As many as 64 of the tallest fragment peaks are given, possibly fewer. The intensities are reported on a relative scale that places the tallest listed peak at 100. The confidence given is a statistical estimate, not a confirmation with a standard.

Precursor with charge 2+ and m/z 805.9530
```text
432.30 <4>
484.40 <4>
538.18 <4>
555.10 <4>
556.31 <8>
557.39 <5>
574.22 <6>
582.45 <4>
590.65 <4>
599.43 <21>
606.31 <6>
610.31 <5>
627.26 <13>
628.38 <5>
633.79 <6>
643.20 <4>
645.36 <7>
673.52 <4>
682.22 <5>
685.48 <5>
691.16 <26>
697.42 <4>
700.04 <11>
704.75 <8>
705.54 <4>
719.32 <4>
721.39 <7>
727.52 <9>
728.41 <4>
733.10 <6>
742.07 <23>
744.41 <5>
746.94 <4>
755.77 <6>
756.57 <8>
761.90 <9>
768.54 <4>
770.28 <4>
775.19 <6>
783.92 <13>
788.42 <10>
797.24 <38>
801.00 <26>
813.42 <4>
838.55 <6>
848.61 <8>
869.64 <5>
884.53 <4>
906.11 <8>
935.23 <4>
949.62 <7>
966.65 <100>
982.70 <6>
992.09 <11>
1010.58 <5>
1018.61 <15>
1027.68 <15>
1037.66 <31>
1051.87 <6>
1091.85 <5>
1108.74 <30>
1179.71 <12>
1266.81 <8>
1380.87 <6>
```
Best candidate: TENSAAAPAAKPKRAK (prob. 99%)
Mods: none
Molecular formula: C68H119N23O22
Precursor error: +0.9 ppm
Explained intensity: 53%
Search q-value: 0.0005
Organism: Pogona vitticeps
Observed mass: 1609.891 Da
Stretches of unproven order: T1-E2, P12-K16
Ions assigned: {"432.30": "b4", "484.40": "y4-H2O", "556.31": "b6-H2O", "574.22": "b6", "582.45": "y5-NH3", "599.43": "y5", "627.26": "b7-H2O", "645.36": "b7", "691.16": "y14++", "727.52": "y6", "728.41": "y6 M+1", "797.24": "p-H2O++", "813.42": "b9", "869.64": "y8", "884.53": "b10", "949.62": "y9-NH3", "966.65": "y9", "1037.66": "y10", "1108.74": "y11", "1179.71": "y12", "1266.81": "y13", "1380.87": "y14"}

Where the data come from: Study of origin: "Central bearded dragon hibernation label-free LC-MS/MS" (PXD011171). Sample from Pogona vitticeps. Protease: trypsin. Instrument for these spectra: Orbitrap Fusion Lumos. Fragment masses are of low resolution, good to about 0.5 m/z.